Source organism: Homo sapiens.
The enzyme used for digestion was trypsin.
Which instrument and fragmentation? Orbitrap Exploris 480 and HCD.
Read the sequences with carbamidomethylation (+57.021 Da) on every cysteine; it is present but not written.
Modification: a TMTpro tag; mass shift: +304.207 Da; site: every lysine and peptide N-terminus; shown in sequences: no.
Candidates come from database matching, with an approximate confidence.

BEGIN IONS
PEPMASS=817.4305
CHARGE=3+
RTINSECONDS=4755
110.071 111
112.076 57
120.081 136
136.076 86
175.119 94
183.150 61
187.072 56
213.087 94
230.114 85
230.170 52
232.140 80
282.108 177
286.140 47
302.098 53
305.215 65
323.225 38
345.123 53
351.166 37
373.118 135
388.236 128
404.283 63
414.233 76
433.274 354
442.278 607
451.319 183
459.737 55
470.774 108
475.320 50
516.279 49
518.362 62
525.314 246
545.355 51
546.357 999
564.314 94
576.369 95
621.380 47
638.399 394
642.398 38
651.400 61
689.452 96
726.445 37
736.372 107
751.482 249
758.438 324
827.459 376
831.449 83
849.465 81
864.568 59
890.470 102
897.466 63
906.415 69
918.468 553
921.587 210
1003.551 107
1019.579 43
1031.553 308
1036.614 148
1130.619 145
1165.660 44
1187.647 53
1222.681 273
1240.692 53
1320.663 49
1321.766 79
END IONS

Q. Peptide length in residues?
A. 19 residues long.

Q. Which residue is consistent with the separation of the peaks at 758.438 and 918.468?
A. The gap comes to 160.030. The residue that fits is cysteine (C) with carbamidomethylation, residue mass 160.031.

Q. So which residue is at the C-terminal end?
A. R (arginine).

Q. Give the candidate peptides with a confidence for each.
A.
  QLPDCIVGEDGLILT(ph)PLGR 0.99

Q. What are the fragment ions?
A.
ion	m/z
b_2	546.357
y_4	442.278
b_5	918.468
y_6-98	638.399
b_1	433.274
b_4	758.438
b_6	1031.553
y_12-98	1222.681
y_7-98	751.482
y_5-98	525.314
y_9-98	921.587
y_10-98	1036.614
b_7	1130.619
internal PDC	373.118
y_6	736.372
a_6	1003.551
a_5	890.470
internal PD	213.087
y_1	175.119
y_7-18	831.449
y_7	849.465
y_2	232.140
whole tag	305.215
a_2	518.362
y_8-98	864.568
internal GE	187.072
b_8	1187.647
internal GED	302.098
y_12	1320.663
internal VGE	286.140
y_11-98	1165.660